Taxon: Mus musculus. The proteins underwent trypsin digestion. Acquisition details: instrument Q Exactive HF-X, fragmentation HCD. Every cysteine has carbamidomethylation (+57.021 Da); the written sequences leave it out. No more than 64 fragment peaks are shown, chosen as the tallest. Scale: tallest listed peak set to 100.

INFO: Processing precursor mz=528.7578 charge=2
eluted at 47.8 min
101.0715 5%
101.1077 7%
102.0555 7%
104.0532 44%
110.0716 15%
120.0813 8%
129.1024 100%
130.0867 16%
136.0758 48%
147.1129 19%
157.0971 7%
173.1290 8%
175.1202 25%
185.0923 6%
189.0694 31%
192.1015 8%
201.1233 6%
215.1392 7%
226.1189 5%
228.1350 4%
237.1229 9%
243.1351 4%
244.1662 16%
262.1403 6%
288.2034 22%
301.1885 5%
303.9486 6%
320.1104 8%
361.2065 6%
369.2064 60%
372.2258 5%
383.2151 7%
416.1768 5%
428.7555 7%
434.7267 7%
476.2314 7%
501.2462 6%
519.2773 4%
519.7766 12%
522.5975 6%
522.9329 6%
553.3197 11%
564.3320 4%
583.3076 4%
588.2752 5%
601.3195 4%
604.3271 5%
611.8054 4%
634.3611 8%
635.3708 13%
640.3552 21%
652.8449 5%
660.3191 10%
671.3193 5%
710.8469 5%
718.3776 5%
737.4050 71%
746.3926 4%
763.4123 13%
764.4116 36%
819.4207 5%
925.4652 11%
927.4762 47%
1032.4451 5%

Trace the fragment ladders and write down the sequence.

Given a precursor m/z of 528.7578 and a charge of 2+, the neutral mass equals 1055.501 Da.

y series (read from the C-terminus; start 19.018, water plus a proton):
y1 175.1202: +156.1024 = R
y3 383.2151: +208.0949 = tentatively A + H, order unknown
y5 553.3197: +170.1046 = tentatively A + V, or G + L/I, order unknown
y6 640.3552: +87.0355 = S
y7 737.4050: +97.0498 = P
y9 925.4652: +188.0602 = tentatively G + M, or S + T, order unknown
Gap between the last y ion and the whole peptide (MH+): 131.04 = M

Reading from the N-terminal end, the b series starts at a proton (1.007):
b2 189.0694: +188.0621 = tentatively G + M, or S + T, order unknown
b3 320.1104: +131.0410 = M

Given the precursor mass, the b ion at 189.0694 and the y ion at 925.4652 break bonds that are 57.02 apart: G

Sequence with mass gaps: MGMPS[170.1046 Da][208.0949 Da]R.

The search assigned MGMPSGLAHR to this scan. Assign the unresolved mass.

Gap 170.1046 -> GL (170.106)
Gap 208.0949 -> AH (208.096)
Its calculated mass is 1055.500 Da, and the precursor gives 1055.501.

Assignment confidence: firm
Identified fragments: 175.1202 y1, 383.2151 y3, 553.3197 y5, 640.3552 y6, 737.4050 y7, 369.2064 y7^2+, 434.7267 y8^2+, 925.4652 y9, 189.0694 b2, 320.1104 b3, 104.0532 immonium M, 110.0716 immonium H